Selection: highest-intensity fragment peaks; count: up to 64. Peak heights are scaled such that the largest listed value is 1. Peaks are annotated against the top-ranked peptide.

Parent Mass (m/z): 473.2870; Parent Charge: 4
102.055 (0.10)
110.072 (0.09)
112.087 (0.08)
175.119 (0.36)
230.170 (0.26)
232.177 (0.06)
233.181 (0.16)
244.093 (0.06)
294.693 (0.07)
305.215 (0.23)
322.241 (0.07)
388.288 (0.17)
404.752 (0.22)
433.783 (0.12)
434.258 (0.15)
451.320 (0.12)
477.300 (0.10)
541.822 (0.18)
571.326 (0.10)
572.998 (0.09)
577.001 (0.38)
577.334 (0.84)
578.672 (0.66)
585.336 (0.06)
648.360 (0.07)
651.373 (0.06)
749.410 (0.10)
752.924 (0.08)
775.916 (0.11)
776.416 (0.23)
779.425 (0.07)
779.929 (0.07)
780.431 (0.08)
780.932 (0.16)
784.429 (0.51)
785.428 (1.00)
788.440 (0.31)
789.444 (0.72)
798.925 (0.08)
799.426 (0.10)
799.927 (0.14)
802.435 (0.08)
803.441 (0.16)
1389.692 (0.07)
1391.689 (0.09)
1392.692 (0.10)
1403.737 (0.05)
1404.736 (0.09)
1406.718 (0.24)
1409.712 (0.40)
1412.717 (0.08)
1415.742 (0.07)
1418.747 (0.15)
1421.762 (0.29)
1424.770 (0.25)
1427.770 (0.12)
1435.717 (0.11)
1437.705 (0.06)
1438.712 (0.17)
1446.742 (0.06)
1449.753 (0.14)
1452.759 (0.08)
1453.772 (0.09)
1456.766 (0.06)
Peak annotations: 175.119 = y(1); 404.752 = y(4)++; 434.258 = b(1); 433.783 = b(2)++; 477.300 = b(3)++; 541.822 = b(4)++; 585.336 = b(5)++; 102.055 = immonium E; 112.087 = immonium R-NH3; 305.215 = intact tag
What it could be: {"[+304.2071]-EK[+304.2071]SESNK[+304.2071]R": "90%"}
Elemental formula: C62[13C]21H143N17[15N]6O25; Error: +1.9 ppm; Explained intensity: 14%; From protein: Chromobox protein homolog 5 (CBX5, P45973); Location: 83-90; Organism: Homo sapiens; Measured neutral mass: 1889.119 Da; Residues the ladder does not order: N6-K7

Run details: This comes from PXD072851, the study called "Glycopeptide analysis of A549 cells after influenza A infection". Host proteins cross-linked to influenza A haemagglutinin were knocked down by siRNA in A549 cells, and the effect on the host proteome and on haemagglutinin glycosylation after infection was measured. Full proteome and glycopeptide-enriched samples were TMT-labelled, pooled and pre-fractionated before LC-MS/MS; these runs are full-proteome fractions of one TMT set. Conditions of this sample: organism: Homo sapiens; influenza A virus; strain: A549; material: cells; fraction: F13. The digestion used trypsin. Ion dissociation was performed by HCD.